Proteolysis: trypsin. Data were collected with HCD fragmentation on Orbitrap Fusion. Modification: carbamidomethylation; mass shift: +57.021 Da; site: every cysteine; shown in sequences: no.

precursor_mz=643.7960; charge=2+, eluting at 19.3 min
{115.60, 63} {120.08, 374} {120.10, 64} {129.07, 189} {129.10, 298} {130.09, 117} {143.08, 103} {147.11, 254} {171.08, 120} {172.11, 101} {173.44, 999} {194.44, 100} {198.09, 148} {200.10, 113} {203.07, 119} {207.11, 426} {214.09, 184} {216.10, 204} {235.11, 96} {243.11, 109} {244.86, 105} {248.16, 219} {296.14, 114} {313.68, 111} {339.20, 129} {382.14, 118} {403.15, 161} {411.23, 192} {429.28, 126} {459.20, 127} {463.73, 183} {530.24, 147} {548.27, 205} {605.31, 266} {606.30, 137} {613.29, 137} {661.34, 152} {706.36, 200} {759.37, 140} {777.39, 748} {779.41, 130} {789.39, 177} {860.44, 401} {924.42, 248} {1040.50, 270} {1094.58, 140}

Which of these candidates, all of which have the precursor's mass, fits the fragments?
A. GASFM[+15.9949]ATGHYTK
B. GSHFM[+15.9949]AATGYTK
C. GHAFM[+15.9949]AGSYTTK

The answer is A. Number of matched b and y ions: 10 for A, 3 for B and 2 for C.

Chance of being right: 99%
Explained peaks:
120.08,imm. F
129.07,b2
129.10,y1-18
130.09,y1-17
147.11,y1
198.09,b3-18
216.10,b3
248.16,y2
296.14,int(TGH)
411.23,y3
459.20,int(TGHY)
548.27,y4
605.31,y5
706.36,y6
759.37,y7-18
777.39,y7
924.42,y8